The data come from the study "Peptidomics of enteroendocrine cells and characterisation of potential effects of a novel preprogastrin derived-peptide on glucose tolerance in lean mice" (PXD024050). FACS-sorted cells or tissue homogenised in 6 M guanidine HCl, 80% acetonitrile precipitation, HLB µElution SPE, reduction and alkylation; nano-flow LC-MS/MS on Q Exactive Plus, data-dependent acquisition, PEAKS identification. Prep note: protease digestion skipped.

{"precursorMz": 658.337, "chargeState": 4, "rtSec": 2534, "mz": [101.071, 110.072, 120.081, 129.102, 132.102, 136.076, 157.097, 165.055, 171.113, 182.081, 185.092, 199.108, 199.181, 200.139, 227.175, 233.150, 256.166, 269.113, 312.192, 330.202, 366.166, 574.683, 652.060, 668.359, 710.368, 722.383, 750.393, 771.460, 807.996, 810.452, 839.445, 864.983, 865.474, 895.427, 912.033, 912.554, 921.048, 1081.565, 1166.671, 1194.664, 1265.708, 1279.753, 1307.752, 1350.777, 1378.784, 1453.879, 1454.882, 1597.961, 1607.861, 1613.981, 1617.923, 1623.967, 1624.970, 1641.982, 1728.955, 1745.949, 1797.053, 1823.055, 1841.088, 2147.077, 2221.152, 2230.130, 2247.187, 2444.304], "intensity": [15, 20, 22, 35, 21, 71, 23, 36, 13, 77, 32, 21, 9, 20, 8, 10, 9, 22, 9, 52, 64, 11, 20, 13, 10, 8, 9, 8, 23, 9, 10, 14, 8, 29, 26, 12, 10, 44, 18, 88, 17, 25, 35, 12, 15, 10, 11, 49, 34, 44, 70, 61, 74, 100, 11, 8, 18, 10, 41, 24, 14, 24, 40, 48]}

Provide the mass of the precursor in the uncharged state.
A neutral mass of 2629.319 Da follows from (m/z − 1.00728) × 4.

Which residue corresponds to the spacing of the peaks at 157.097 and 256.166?
It works out to 99.069, which fits valine (V) (residue mass 99.068).

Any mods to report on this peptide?
No.

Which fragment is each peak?
y1 182.081
y2 269.113
y3 366.166
y8 895.427
b2 157.097
b3 256.166
b11 1194.664
b12 1307.752
b13 1378.784
b15 1607.861
a2 129.102
a11 1166.671
a12 1279.753
imm. Q 101.071
imm. H 110.072
imm. F 120.081
imm. Y 136.076

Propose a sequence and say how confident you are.
* VGVFQHGKVEIIANDQGNRTTPSY - almost certain, 99%

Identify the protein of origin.
Heat shock 70 kDa protein 1-like (Hspa1l, P16627), residues 20 to 43; the same sequence is also encoded elsewhere (other genes: 8).